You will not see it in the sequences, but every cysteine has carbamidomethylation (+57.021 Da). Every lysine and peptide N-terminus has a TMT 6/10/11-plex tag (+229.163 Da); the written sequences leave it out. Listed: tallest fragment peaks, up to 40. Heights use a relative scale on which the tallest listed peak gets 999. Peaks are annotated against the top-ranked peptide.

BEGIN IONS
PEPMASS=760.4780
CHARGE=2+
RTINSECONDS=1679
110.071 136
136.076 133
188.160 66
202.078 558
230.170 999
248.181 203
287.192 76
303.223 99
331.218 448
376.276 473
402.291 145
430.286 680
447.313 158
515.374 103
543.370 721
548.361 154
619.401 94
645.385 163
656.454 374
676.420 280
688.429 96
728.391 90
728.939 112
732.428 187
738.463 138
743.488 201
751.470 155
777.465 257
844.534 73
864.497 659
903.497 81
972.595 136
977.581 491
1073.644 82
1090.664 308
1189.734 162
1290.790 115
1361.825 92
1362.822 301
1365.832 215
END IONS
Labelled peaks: 230.17 whole tag, 543.37 b3, 430.29 b2, 864.50 y7, 977.58 y8, 376.28 y1, 331.22 b1, 656.45 b4, 1090.66 y9, 676.42 y5, 777.47 y6, 743.49 b5, 1189.73 y10, 447.31 y2, 751.47 parent-18^2+, 548.36 y3, 402.29 a2, 972.60 b8, 515.37 a3, 303.22 a1, 619.40 y4, 1073.64 b9, 844.53 b6
Top hit: TVIISTGATAK
Certainty: 99%
Other possibilities: nothing close
Modified residues: only the fixed ones
Molecular formula: C62[13C]8H124N14[15N]2O20
Calculated mass: 1518.9387 Da
Intensity explained: 72%
Observed mass: 1518.941 Da
Residues the ladder does not order: none

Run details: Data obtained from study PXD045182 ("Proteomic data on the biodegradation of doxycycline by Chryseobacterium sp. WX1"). Sample organism: Chryseobacterium sp. P567. The sample: strain: WX1; material: cells; time: 24 h; medium: doxycycline degradation medium. Digestion: trypsin. Run on Orbitrap Exploris 480, fragmented with HCD.